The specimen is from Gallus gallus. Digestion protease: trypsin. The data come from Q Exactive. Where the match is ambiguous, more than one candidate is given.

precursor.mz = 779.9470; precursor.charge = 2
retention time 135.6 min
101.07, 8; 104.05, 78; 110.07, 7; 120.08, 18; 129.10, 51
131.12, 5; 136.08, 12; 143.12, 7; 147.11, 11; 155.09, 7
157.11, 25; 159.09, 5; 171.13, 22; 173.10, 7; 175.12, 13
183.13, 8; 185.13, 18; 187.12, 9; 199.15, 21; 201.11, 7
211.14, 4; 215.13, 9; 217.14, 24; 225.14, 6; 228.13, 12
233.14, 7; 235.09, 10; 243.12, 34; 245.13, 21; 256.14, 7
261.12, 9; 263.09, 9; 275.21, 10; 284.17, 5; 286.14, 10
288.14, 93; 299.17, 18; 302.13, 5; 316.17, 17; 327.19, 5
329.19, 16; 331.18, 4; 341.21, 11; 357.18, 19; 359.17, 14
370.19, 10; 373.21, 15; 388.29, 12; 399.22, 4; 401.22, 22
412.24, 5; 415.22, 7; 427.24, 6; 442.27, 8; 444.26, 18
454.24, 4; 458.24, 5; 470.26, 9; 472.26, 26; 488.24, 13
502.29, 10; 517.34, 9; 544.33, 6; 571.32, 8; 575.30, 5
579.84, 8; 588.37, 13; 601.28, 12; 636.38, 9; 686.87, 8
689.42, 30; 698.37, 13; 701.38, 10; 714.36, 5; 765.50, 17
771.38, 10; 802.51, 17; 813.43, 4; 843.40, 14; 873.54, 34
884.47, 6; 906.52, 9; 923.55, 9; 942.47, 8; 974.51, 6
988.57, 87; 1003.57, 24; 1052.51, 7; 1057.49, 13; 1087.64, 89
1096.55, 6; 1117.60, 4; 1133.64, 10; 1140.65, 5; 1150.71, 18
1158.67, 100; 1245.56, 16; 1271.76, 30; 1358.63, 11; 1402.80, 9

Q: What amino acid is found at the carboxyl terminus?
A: K, lysine.

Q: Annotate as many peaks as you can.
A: 147.11 [y1 +K], 275.21 [y2 +K], 388.29 [y3 +L], 517.34 [y4 +E], 588.37 [y5 +A], 689.42 [y6 +T], 802.51 [y7 +I], 873.54 [y8 +A], 988.57 [y9 +D], 1087.64 [y10 +V], 1158.67 [y11 +A], 579.84 [y11²⁺], 1271.76 [y12 +L], 636.38 [y12²⁺], 1402.80 [y13 +M], 288.14 [b3 +GVM], 401.22 [b4 +L], 472.26 [b5 +A], 129.10 [a2], 444.26 [a5], 185.13 [internal LA], 217.14 [internal ML-CO], 245.13 [internal ML], 316.17 [internal MLA], 357.18 [internal AVDA], 399.22 [internal LAVD], 415.22 [internal ITAE], 104.05 [immonium M]

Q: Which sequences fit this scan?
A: GVMLAVDAITAELKK - confident, 99%
Another precursor seems to contribute: VVIGMDVAASEFYR [z=2] - 199.15 [b2], 843.40 [y7], 942.47 [y8], 1057.49 [y9], 1245.56 [y11], 1358.63 [y12]